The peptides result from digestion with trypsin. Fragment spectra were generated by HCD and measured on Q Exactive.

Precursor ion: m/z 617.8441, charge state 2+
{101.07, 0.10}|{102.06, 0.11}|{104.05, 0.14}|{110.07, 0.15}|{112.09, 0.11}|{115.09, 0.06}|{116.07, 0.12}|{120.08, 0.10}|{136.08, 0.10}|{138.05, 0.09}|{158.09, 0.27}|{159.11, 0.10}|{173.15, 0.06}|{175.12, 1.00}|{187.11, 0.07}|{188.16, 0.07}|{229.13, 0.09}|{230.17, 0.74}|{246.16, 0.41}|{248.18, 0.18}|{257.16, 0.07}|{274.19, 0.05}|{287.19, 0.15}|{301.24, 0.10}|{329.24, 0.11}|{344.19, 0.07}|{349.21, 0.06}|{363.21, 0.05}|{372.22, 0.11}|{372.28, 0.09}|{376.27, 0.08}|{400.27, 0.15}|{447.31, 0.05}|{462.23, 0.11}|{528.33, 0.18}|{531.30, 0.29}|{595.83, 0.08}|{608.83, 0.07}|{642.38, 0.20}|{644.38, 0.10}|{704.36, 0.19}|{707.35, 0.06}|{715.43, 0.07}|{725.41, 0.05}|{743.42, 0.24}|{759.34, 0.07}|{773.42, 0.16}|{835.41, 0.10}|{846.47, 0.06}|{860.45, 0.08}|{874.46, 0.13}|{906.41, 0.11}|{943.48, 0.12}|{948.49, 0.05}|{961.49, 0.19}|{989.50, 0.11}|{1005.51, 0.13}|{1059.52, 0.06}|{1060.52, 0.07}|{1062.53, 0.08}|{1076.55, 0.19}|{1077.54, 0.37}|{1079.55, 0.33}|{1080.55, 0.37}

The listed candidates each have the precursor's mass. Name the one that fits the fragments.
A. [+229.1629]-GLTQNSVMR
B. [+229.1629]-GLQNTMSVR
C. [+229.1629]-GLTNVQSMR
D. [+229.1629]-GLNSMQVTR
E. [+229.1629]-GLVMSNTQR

B

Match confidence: 0.99
Annotated peaks: 175.12 [y1], 274.19 [y2], 707.35 [y6], 835.41 [y7], 948.49 [y8], 287.19 [b1], 400.27 [b2], 528.33 [b3], 642.38 [b4], 743.42 [b5], 874.46 [b6], 961.49 [b7], 158.09 [y1-NH3], 257.16 [y2-NH3], 344.19 [y3-NH3], 725.41 [b5-H2O], 943.48 [b7-H2O], 372.28 [a2], 715.43 [a5], 846.47 [a6], 608.83 [parent-H2O 2+], 101.07 [imm Q], 104.05 [imm M], 112.09 [imm R-NH3], 230.17 [tag ion]